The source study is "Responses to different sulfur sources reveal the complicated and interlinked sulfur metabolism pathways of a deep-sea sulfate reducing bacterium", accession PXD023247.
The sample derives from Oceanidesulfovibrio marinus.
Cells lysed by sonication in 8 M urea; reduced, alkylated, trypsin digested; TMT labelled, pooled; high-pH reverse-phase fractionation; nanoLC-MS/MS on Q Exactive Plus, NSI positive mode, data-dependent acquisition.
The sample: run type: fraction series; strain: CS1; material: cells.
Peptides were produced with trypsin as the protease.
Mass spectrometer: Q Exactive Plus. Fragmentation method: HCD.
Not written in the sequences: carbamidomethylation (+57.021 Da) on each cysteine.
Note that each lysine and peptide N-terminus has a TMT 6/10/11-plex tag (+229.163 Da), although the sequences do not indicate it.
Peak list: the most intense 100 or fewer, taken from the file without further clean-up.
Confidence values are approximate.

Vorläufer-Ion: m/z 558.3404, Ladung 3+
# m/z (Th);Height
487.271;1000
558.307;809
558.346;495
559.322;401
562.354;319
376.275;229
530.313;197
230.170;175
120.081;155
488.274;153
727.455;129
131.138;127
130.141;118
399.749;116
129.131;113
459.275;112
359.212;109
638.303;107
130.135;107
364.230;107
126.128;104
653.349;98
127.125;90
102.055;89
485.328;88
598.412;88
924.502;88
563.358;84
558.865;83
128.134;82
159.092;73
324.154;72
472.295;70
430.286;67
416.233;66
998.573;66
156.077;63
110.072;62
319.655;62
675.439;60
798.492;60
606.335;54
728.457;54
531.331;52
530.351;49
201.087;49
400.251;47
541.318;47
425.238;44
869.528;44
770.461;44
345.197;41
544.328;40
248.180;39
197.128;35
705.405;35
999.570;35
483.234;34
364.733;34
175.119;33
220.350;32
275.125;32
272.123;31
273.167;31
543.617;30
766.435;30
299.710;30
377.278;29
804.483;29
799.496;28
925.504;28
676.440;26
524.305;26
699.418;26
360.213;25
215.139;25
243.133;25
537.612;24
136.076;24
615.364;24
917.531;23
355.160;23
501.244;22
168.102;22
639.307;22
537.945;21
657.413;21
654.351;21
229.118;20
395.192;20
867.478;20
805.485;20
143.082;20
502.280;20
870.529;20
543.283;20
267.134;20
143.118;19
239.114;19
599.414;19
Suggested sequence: AAIIEAAEIWK
Match probability: 0.99
Mods: only the fixed ones | Calculated mass: 1671.9965 Da | Precursor error: +1.7 ppm | Explained intensity: 30% | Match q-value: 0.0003 | Source protein: protein acetyllysine N-acetyltransferase (DQK91_09440, A0A6P1ZI05) | Position in protein: 9-19 | Species: Oceanidesulfovibrio marinus | Order not shown by the fragments: A1-I3
Fragment annotation: 102.055: imm E, 126.128: reporter, 127.125: reporter, 128.134: reporter, 129.131: reporter, 130.135: reporter, 130.141: reporter, 131.138: reporter, 159.092: imm W, 230.170: whole tag, 272.123: internal EAA, 273.167: y2-NH3^2+, 376.275: y1, 377.278: y1 isotope, 485.328: b3, 562.354: y2, 563.358: y2 isotope, 598.412: b4, 599.414: b4 isotope, 675.439: y3, 676.440: y3 isotope, 727.455: b5, 728.457: b5 isotope, 798.492: b6, 799.496: b6 isotope, 804.483: y4, 805.485: y4 isotope, 869.528: b7, 870.529: b7 isotope, 998.573: b8, 999.570: b8 isotope